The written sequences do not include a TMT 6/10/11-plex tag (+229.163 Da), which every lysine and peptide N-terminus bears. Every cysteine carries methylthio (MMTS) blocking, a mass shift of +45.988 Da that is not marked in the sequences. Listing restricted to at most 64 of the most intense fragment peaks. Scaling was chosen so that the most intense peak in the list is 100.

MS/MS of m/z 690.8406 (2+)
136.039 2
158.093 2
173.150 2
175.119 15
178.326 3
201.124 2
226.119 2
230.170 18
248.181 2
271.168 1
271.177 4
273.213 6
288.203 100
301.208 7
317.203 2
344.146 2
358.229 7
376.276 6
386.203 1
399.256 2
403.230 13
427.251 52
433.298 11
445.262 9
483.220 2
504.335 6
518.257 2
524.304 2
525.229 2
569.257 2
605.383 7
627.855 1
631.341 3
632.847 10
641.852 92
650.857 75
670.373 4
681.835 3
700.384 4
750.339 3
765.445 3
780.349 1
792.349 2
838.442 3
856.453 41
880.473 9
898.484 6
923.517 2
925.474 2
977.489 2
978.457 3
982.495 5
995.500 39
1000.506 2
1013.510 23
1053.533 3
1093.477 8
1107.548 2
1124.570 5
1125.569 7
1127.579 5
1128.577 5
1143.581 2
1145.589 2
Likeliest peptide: AGS(+79.97)PQLDDIR
How sure: 99%
Modifications: phosphorylation on S3
Formula: C52[13C]4H95N15[15N]O22P
Explained intensity: 67%
Backbone bonds with an ion: 8 of 9
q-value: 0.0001
Protein match: Translation initiation factor eIF2B subunit epsilon (Eif2b5, Q8CHW4)
Location: 538-547
Protein's organism: Mus musculus
Precursor neutral mass: 1379.667 Da
Ion assignments: y2 (288.20) | precursor-H3PO4^2 (641.85) | b3-H3PO4 (427.25) | y7 (856.45) | b8-H3PO4 (995.50) | tag ion (230.17) | y1 (175.12) | y3 (403.23) | b7-H3PO4 (880.47) | b8 (1093.48) | b1 (301.21) | b2 (358.23) | a1 (273.21) | y9-H3PO4 (982.50) | y2-NH3 (271.18) | precursor-H2O^2 (681.84) | b5 (750.34) | y7-H2O (838.44) | b7 (978.46) | y5 (631.34) | b6-H3PO4 (765.45) | y4 (518.26) | b4-H3PO4 (524.30) | y1-NH3 (158.09) | int LDD (344.15) | y8-H3PO4 (925.47) | int PQLDD (569.26) | int PQ (226.12) | b3 (525.23) | y3-NH3 (386.20)

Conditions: This sample is of Mus musculus origin. Sample conditions: strain: C57BL/6J; material: quadriceps muscle; extract: TiO2 phosphopeptide enrichment (acetyl-lysine flow-through); sex: male; mixed groups: young, aged, aged + Corylin, pooled reference. enzyme=trypsin. Note that the instrument was Orbitrap Fusion Lumos.